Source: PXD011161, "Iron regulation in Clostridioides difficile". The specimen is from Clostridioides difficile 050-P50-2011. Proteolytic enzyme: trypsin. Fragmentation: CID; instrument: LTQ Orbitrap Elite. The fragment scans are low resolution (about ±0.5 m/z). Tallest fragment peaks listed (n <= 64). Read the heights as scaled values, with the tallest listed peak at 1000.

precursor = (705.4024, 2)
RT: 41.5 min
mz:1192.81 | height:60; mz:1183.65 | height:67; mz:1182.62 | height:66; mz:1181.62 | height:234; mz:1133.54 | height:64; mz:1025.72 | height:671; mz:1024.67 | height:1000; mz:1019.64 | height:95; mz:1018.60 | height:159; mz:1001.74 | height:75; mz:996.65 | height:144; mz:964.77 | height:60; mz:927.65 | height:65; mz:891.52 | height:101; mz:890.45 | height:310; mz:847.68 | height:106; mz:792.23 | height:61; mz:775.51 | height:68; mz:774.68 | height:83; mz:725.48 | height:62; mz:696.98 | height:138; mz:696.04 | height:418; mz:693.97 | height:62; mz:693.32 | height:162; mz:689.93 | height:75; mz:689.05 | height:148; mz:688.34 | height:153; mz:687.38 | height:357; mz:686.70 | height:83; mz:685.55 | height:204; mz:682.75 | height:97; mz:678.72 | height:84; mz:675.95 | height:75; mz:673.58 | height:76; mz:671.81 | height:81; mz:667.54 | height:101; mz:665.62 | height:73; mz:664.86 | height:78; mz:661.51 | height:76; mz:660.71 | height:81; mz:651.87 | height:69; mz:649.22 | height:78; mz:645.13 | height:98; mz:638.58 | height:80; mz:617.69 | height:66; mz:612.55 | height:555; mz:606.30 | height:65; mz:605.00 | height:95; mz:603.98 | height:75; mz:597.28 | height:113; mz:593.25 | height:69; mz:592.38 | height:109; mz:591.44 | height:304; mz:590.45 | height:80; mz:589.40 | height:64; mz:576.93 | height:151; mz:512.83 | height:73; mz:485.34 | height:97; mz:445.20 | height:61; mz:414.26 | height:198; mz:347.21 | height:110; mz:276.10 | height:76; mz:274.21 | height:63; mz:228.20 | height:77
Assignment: GEAKPELSLAPVAK [99%]
PTMs: none
Elemental formula: C63H108N16O20
Precursor mass error: -1.7 ppm
Share of listed intensity explained: 43%
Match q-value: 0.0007
Protein: Phosphoglycerate kinase (pgk, Q181T8)
Residues: 68-81
Protein's organism: Clostridioides difficile
Precursor neutral mass: 1408.790 Da
Stretches of unproven order: G1-A3, E6-L7, S8-L9, P11-V12, A13-K14
Assigned peaks:
mz:1192.81 | height:60 | annotation:b12+; mz:1183.65 | height:67 | annotation:unknown; mz:1182.62 | height:66 | annotation:unknown; mz:1181.62 | height:234 | annotation:unknown; mz:1133.54 | height:64 | annotation:unknown; mz:1025.72 | height:671 | annotation:y10+ isotope; mz:1024.67 | height:1000 | annotation:y10+; mz:1019.64 | height:95 | annotation:unknown; mz:1018.60 | height:159 | annotation:unknown; mz:1001.74 | height:75 | annotation:unknown; mz:996.65 | height:144 | annotation:b10+; mz:964.77 | height:60 | annotation:unknown; mz:927.65 | height:65 | annotation:y9+; mz:891.52 | height:101 | annotation:unknown; mz:890.45 | height:310 | annotation:unknown; mz:847.68 | height:106 | annotation:unknown; mz:792.23 | height:61 | annotation:unknown; mz:775.51 | height:68 | annotation:unknown; mz:774.68 | height:83 | annotation:unknown; mz:725.48 | height:62 | annotation:b7+; mz:696.98 | height:138 | annotation:unknown; mz:696.04 | height:418 | annotation:precursor-H2O++; mz:693.97 | height:62 | annotation:unknown; mz:693.32 | height:162 | annotation:unknown; mz:689.93 | height:75 | annotation:unknown; mz:689.05 | height:148 | annotation:unknown; mz:688.34 | height:153 | annotation:unknown; mz:687.38 | height:357 | annotation:unknown; mz:686.70 | height:83 | annotation:y7+ isotope; mz:685.55 | height:204 | annotation:y7+; mz:682.75 | height:97 | annotation:unknown; mz:678.72 | height:84 | annotation:unknown; mz:675.95 | height:75 | annotation:unknown; mz:673.58 | height:76 | annotation:unknown; mz:671.81 | height:81 | annotation:unknown; mz:667.54 | height:101 | annotation:y7-H2O+; mz:665.62 | height:73 | annotation:unknown; mz:664.86 | height:78 | annotation:unknown; mz:661.51 | height:76 | annotation:unknown; mz:660.71 | height:81 | annotation:unknown; mz:651.87 | height:69 | annotation:unknown; mz:649.22 | height:78 | annotation:unknown; mz:645.13 | height:98 | annotation:unknown; mz:638.58 | height:80 | annotation:unknown; mz:617.69 | height:66 | annotation:unknown; mz:612.55 | height:555 | annotation:y12++ or b6+; mz:606.30 | height:65 | annotation:unknown; mz:605.00 | height:95 | annotation:unknown; mz:603.98 | height:75 | annotation:unknown; mz:597.28 | height:113 | annotation:unknown; mz:593.25 | height:69 | annotation:unknown; mz:592.38 | height:109 | annotation:unknown; mz:591.44 | height:304 | annotation:unknown; mz:590.45 | height:80 | annotation:unknown; mz:589.40 | height:64 | annotation:unknown; mz:576.93 | height:151 | annotation:y11++; mz:512.83 | height:73 | annotation:y10++; mz:485.34 | height:97 | annotation:y5+; mz:445.20 | height:61 | annotation:unknown; mz:414.26 | height:198 | annotation:y4+; mz:347.21 | height:110 | annotation:unknown; mz:276.10 | height:76 | annotation:unknown; mz:274.21 | height:63 | annotation:unknown; mz:228.20 | height:77 | annotation:unknown